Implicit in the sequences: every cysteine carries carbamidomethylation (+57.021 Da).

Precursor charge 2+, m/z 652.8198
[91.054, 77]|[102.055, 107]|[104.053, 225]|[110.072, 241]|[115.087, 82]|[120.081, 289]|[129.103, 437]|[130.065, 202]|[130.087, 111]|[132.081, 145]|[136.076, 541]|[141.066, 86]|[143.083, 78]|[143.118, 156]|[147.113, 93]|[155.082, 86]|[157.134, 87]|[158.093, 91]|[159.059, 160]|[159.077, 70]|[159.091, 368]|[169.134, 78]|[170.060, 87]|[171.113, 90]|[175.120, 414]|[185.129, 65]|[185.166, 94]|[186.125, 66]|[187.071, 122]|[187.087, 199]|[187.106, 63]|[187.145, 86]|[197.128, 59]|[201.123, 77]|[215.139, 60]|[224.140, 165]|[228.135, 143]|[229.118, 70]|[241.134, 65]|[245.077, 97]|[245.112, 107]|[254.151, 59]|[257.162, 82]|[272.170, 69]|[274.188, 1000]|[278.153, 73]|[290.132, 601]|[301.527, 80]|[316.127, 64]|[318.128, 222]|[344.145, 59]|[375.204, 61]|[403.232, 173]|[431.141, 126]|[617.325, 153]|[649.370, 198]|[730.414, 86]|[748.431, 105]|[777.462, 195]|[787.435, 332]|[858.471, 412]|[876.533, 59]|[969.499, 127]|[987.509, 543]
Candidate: MWEAGLVDEVR
Probability: 99%
Calculated monoisotopic mass: 1303.6231 Da
Mass error: +1.5 ppm
Matched intensity: 51%
Bond coverage: 8 of 10
Protein match: tRNA dimethylallyltransferase (miaA, A0ABY6ICX5)
Protein positions: 215-225
Taxon: Streptomyces peucetius
Residues whose order the peaks leave open: M1-W2, V7-D8
Assigned peaks: imm. E = 102.055 | imm. M = 104.053 | int. GL-CO = 143.118 | y1-NH3 = 158.093 | imm. W = 159.091 | int. GL = 171.113 | y1 = 175.120 | int. EV-CO = 201.123 | int. EV = 229.118 | int. DE = 245.077 | y2-NH3 = 257.162 | y2 = 274.188 | a2 = 290.132 | b2 = 318.128 | int. VDE = 344.145 | y3 = 403.232 | y5 = 617.325 | y6 = 730.414 | y7 = 787.435 | y8 = 858.471 | y9-H2O = 969.499 | y9 = 987.509

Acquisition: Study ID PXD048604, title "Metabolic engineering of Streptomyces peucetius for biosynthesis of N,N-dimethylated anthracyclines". The sample was obtained from Streptomyces peucetius subsp. caesius. The digest was prepared with trypsin. Tandem mass spectra were obtained on Q Exactive HF by means of HCD fragmentation.